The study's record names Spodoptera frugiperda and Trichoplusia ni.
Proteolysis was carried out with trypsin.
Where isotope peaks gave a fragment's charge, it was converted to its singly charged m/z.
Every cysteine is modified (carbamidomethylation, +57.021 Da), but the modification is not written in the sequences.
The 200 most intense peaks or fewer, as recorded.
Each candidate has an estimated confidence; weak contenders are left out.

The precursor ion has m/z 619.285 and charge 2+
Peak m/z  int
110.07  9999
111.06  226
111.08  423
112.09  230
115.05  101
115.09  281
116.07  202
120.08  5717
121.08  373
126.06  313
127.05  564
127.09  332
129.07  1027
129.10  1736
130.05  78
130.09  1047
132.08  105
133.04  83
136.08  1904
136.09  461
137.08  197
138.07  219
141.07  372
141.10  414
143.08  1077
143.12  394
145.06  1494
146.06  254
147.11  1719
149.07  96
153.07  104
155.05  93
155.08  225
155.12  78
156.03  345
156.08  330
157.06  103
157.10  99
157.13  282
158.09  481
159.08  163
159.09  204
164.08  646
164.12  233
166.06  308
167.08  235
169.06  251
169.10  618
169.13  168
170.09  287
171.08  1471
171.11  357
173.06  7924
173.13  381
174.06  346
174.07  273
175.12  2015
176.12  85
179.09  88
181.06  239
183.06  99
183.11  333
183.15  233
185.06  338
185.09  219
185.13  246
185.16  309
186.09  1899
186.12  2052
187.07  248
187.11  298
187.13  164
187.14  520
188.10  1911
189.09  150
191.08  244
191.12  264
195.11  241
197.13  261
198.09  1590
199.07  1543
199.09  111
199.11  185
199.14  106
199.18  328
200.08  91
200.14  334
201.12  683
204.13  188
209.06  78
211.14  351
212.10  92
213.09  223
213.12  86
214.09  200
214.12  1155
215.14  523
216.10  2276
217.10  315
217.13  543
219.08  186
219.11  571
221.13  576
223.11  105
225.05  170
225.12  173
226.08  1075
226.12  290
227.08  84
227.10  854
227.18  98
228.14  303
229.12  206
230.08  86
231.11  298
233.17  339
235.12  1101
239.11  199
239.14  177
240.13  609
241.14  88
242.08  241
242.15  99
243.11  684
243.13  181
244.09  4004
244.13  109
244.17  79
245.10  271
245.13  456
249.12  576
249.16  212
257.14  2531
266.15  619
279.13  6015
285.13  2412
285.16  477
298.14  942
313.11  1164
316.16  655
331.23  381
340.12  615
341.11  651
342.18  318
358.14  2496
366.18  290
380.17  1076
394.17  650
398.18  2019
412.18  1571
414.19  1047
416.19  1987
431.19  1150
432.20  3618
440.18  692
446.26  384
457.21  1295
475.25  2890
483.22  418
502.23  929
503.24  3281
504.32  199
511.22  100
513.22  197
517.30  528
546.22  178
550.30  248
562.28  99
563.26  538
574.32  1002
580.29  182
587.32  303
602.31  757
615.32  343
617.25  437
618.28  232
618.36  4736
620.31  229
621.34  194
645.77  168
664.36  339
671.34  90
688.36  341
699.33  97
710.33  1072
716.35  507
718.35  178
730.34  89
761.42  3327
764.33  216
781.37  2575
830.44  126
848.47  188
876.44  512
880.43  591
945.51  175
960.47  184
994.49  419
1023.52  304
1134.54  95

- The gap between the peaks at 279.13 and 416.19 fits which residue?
  Subtraction gives 137.06, which matches the residue mass of histidine (H) (137.06).

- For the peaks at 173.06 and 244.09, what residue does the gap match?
  The gap is 71.03, which matches alanine (A), residue mass 71.04.

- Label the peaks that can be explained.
  279.13 (y2 +PY); 416.19 (y3 +H); 563.26 (y4 +F); 710.33 (y5 +F); 781.37 (y6 +A); 880.43 (y7 +V); 994.49 (y8 +N); 173.06 (b2 +DG); 244.09 (b3 +A); 358.14 (b4 +N); 457.21 (b5 +V); 398.18 (y3-H2O); 155.05 (b2-H2O); 226.08 (b3-H2O); 340.12 (b4-H2O); 341.11 (b4-NH3); 440.18 (b5-NH3); 511.22 (b6-NH3); 145.06 (a2); 216.10 (a3); 129.07 (internal GA); 143.12 (internal VA-CO); 158.09 (internal AN-CO); 171.11 (internal VA); 186.09 (internal AN); 186.12 (internal NV-CO); 191.12 (internal AF-CO); 214.12 (internal NV); 219.11 (internal AF); 235.12 (internal HP); 243.11 (internal GAN); 257.14 (internal FH-CO); 285.13 (internal FH); 285.16 (internal ANV); 342.18 (internal GANV); 366.18 (internal AFF); 432.20 (internal FFH); 503.24 (internal AFFH); 110.07 (imm H); 120.08 (imm F); 136.08 (imm Y); 111.08 (imm H isotope); 121.08 (imm F isotope); 137.08 (imm Y isotope); 174.06 (b2 isotope); 187.13 (internal NV-CO isotope); 217.10 (a3 isotope); 227.08 (b3-H2O isotope); 245.10 (b3 isotope)

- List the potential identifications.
  DGANVAFFHPY, very high, 99%